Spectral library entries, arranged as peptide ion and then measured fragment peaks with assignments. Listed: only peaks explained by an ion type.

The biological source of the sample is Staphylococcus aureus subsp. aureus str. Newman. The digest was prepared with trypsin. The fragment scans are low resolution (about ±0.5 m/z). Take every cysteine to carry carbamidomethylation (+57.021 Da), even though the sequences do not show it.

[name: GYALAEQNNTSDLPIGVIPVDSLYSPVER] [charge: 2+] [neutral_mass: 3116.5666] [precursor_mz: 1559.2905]
 Product m/z           RA   assignment
       500.4            9           y4
       750.6            5           y6
       863.6            4           y7
       950.7           18           y8
       951.7            3   y8 isotope
      1065.6            5           y9
      1132.6            3      b11-NH3
      1236.7            4          a12
      1244.7            4      y11-NH3
      1261.7          100          y11
      1262.7           37  y11 isotope
      1359.7           15      b13-H2O
      1374.9           30          y12
      1375.9           15  y12 isotope
      1377.8           14          b13
      1378.9            4  b13 isotope
      1531.0           34          y14
      1532.0           15  y14 isotope
      1588.0            3          b15
      1741.0           64          y16
      1742.2           41  y16 isotope
      1744.0            6          b17
      1744.9            4  b17 isotope
      1839.2            7      b18-H2O
      1840.1           12      b18-NH3
      1841.0            7 b18-NH3 isotope
      1854.2           16          y17
      1855.2           16  y17 isotope
      1857.1           39          b18
      1858.2           24  b18 isotope
      1969.2            5          y18
//
Est. probability: 99%

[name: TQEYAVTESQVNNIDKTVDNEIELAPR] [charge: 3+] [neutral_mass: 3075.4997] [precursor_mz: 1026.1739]
 Product m/z           RA   assignment
       343.3            6           y3
       675.4            5       b6-NH3
       692.4            6           b6
       698.6            9           y6
       699.5            3   y6 isotope
       809.6            3       y7-H2O
       921.4           13        y16^2
       952.8           16    b17-H2O^2
       970.9           13        y17^2
      1002.5            9 b18-H2O^2 or b18-NH3^2
      1011.3            8        b18^2
      1056.7           26           y9
      1057.7           12   y9 isotope
      1078.4           40        y19^2
      1142.8           12        y20^2
      1155.8            8          y10
      1184.4           10    y21-H2O^2
      1190.4           17        b21^2
      1193.4          100        y21^2
      1243.0           44        y22^2
      1246.9            9        b22^2
      1278.4           37        y23^2
      1359.5           28 y24^2 or b24-NH3^2
      1367.9           15        b24^2
      1424.6           34        y25^2
//
Est. probability: 99%

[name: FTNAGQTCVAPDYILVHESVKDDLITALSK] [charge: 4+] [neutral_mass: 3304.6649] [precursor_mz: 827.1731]
 Product m/z           RA   assignment
       434.2            4           b4
       619.4            3           b6
       682.3            4        y18^3
       753.2           57        y20^3
       809.8           11        y22^3
       863.4           10       b8-NH3
       884.9           12        y16^2
       976.0            8    y27-H2O^3
      1020.3           31        y28^3
      1129.0          100        y20^2
      1164.6           38        y21^2
      1214.0           15        y22^2
      1294.1            8        y23^2
//
Est. probability: 99%